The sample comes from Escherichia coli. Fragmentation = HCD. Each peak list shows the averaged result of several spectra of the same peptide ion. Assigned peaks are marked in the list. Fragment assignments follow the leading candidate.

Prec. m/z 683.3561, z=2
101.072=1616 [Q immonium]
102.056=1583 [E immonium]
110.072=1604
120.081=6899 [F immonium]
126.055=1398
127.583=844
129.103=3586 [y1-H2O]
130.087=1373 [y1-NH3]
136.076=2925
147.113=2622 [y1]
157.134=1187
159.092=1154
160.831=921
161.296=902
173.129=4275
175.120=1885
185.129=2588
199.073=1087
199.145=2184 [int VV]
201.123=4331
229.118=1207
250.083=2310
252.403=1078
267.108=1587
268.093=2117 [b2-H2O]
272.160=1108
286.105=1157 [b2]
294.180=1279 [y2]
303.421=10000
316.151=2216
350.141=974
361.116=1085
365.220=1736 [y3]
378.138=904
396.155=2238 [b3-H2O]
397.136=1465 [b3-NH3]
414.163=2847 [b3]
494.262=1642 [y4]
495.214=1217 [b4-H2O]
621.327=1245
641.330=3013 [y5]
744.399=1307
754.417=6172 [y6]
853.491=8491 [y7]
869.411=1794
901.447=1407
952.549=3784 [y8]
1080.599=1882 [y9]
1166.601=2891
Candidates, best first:
1) [Acetyl]-ENQVVLFEAFK (prob. 99%)
Calculated mass: 1364.6976 Da
Intensity explained: 51%
Bonds covered: 9 of 10
Protein match: Uncharacterized oxidoreductase YgjR (ygjR, P42599)
Stretches of unproven order: E1-N2